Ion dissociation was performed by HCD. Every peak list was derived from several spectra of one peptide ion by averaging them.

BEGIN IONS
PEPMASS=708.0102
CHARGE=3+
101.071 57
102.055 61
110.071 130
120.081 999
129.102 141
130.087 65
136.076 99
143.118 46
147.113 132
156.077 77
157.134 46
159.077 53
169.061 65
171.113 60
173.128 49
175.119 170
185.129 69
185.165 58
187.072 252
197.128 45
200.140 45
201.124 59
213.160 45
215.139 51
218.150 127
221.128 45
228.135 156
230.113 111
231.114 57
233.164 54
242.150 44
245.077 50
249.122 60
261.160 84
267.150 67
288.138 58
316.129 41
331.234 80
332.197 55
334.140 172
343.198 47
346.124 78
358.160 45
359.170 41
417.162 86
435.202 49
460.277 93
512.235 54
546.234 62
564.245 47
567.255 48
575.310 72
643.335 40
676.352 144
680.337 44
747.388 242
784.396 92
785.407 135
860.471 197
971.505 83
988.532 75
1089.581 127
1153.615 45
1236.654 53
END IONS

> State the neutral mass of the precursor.
2121.009 Da = 3 × (m/z − 1.00728).

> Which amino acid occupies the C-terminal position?
That is lysine (K).

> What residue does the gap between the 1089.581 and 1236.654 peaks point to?
gap=147.073; residue=phenylalanine (F); residue mass=147.068

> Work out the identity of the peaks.
147.113 y1 +K; 218.150 y2 +A; 331.234 y3 +L; 460.277 y4 +E; 676.352 y6 +TD; 747.388 y7 +A; 860.471 y8 +L; 988.532 y9 +Q; 1089.581 y10 +T; 1236.654 y11 +F; 129.102 y1-H2O; 130.087 y1-NH3; 200.140 y2-H2O; 201.124 y2-NH3; 971.505 y9-NH3; 157.134 internal LA-CO; 159.077 internal EG-CO; 169.061 internal EG-H2O; 185.129 internal LA; 187.072 internal EG; 221.128 internal FT-CO; 230.113 internal TQ; 231.114 internal FT-H2O; 242.150 internal QL; 245.077 internal DE; 249.122 internal FT; 316.129 internal EGF-H2O; 334.140 internal EGF; 343.198 internal TQL; 346.124 internal TDE; 358.160 internal DEL; 417.162 internal ATDE; 101.071 immonium Q; 102.055 immonium E; 120.081 immonium F; 136.076 immonium Y

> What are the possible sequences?
M(ox)NYKEGFFTQLATDELAK 99%

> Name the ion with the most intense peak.
Peak m/z 120.081 -> immonium F: the immonium ion of phenylalanine.

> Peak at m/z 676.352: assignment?
Assignment for m/z 676.352: y6, i.e. the last 6 residues (TDELAK), charge 1+.

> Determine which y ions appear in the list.
y1, y2, y3, y4, y6, y7, y8, y9, y10 and y11.